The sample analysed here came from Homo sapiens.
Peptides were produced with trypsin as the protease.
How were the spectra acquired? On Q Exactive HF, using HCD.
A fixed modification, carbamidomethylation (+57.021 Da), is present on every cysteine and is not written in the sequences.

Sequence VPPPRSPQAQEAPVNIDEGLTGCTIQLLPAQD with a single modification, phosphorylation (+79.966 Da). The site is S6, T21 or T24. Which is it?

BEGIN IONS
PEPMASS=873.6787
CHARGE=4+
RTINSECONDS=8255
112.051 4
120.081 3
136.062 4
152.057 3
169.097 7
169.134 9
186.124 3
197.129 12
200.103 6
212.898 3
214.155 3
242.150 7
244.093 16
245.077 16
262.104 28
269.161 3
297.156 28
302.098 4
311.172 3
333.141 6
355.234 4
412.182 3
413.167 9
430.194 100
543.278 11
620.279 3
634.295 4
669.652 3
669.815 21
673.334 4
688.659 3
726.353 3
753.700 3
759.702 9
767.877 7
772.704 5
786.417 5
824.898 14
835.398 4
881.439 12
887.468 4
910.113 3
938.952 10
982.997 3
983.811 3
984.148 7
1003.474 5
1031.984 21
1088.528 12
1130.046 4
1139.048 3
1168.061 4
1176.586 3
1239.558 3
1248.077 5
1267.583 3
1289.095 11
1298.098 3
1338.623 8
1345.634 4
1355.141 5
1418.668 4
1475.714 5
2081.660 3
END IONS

Position of the modification: S6. Written out: VPPPRS[+79.9663]PQAQEAPVNIDEGLTGCTIQLLPAQD. Putting the modification on S6 matches b12 2+ at 669.815, b15 2+ at 824.898 and b19 2+ at 1031.984; putting it on T21 does not. The assignment to S6 agrees with b12 2+ at 669.815, b15 2+ at 824.898 and b19 2+ at 1031.984, while the assignment to T24 does not.

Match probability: 98%
Fragment assignments: 169.097 internal-AP; 169.134 a2; 197.129 b2; 200.103 internal-QA; 214.155 internal-IQ-CO; 242.150 internal-IQ; 244.093 y2-H2O; 245.077 y2-NH3; 262.104 y2; 297.156 internal-PQA; 302.098 internal-DEG; 311.172 internal-PVN; 333.141 y3; 355.234 internal-IQL; 412.182 y4-H2O; 413.167 y4-NH3; 430.194 y4; 543.278 y5; 634.295 b11 2+; 669.815 b12 2+; 767.877 b14 2+; 824.898 b15 2+; 881.439 b16 2+; 938.952 b17 2+; 982.997 b19-H3PO4 2+; 1003.474 b18 2+; 1031.984 b19 2+; 1088.528 b20 2+; 1130.046 b21-H2O 2+; 1139.048 b21 2+; 1267.583 b11; 1289.095 b24-H2O 2+; 1298.098 b24 2+; 1338.623 b12; 1345.634 b25-H2O 2+; 1418.668 b26 2+